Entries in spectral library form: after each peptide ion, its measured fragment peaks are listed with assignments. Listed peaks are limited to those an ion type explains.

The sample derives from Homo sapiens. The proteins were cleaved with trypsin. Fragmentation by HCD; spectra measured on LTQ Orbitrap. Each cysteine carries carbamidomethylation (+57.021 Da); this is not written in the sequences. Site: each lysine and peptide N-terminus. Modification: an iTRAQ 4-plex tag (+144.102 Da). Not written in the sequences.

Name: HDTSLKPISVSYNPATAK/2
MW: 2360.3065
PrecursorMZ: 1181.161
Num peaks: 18
145.109 241 tag ion
274.188 52 y1-NH3
291.214 763 y1
362.251 470 y2
397.196 184 b2
445.288 48 y3-H2O
463.299 574 y3
473.320 55 int SLK
480.234 83 b3-H2O
534.335 101 y4
567.265 86 b4-H2O
613.377 66 y5-H2O
631.389 999 y5
670.365 68 a5
680.346 224 b5-H2O
698.365 40 b5
745.430 146 y6
970.556 146 b6
P(correct): 99%

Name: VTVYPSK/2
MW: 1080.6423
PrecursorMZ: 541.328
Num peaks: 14
136.075 139 Y immonium
145.109 378 tag ion
291.215 830 y1
327.213 98 b2-H2O
345.225 92 b2
378.247 367 y2
416.299 92 a3
426.284 97 b3-H2O
444.293 95 b3
457.287 79 y3-H2O
475.299 999 y3
532.318 104 p-H2O^2
638.363 343 y4
838.481 91 y6
P(correct): 99%

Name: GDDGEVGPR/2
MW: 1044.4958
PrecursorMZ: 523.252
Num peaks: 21
145.108 128 tag ion
158.092 61 y1-NH3
174.135 60 a1
175.119 93 y1
202.130 77 b1
255.145 51 y2-NH3
312.166 88 y3-NH3
317.158 354 b2
329.193 62 y3
411.235 64 y4-NH3
428.262 613 y4
432.184 999 b3
489.206 83 b4
514.249 78 p-H2O^2
590.257 94 a5
614.326 715 y6
618.249 356 b5
717.317 89 b6
729.352 178 y7
774.338 59 b7
844.377 44 y8
P(correct): 99%